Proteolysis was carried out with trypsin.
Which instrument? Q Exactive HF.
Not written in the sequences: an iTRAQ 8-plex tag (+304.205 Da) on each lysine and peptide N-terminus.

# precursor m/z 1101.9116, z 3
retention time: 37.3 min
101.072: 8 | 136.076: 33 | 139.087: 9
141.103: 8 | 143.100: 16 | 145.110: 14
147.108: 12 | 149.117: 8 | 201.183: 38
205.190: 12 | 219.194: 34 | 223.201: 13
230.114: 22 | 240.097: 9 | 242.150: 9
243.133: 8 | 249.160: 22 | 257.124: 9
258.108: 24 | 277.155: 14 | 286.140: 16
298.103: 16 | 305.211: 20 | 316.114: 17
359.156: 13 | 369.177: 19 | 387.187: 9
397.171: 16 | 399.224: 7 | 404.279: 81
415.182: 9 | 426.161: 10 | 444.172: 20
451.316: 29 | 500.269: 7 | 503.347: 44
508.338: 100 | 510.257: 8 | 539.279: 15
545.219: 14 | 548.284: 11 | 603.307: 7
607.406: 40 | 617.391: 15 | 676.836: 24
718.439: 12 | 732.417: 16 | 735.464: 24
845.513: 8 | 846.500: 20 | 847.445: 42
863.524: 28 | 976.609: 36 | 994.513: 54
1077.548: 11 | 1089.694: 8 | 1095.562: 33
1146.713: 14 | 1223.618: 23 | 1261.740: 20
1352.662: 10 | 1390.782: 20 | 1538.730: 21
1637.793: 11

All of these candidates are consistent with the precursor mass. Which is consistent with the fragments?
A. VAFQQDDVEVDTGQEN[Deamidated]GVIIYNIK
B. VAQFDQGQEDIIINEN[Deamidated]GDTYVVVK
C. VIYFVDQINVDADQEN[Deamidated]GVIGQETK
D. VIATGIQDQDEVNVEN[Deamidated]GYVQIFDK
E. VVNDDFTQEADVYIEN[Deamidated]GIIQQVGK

VVNDDFTQEADVYIEN[Deamidated]GIIQQVGK, listed as E. Ion types: b and y; matched: 2 for A, 2 for B, 3 for C, 2 for D and 21 for E.

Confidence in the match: very high
Labelled peaks: y(2) at 508.338, b(1) at 404.279, b(6) at 994.513, b(2) at 503.347, b(5) at 847.445, y(3) at 607.406, y(6) at 976.609, b(7) at 1095.562, immonium Y at 136.076, y(1) at 451.316, y(5) at 863.524, y(4) at 735.464, internal QE at 258.108, b(8) at 1223.618, internal TQ at 230.114, internal YI-28 at 249.160, b(11) at 1538.730, internal VNDD at 444.172, y(9) at 1261.740, y(5)-17 at 846.500, intact tag at 305.211, y(10) at 1390.782, internal EAD at 316.114, internal ADV at 286.140, b(4) at 732.417, internal EAD-18 at 298.103, b(3) at 617.391, y(8) at 1146.713, internal YI at 277.155, internal TQE at 359.156, y(4)-17 at 718.439, b(12) at 1637.793, b(7)-18 at 1077.548, b(9) at 1352.662, internal IQ at 242.150, internal EADV at 415.182, internal QE-18 at 240.097, internal QQ at 257.124, y(7) at 1089.694, immonium Q at 101.072, internal IE at 243.133, internal N[Deamidated]GII at 399.224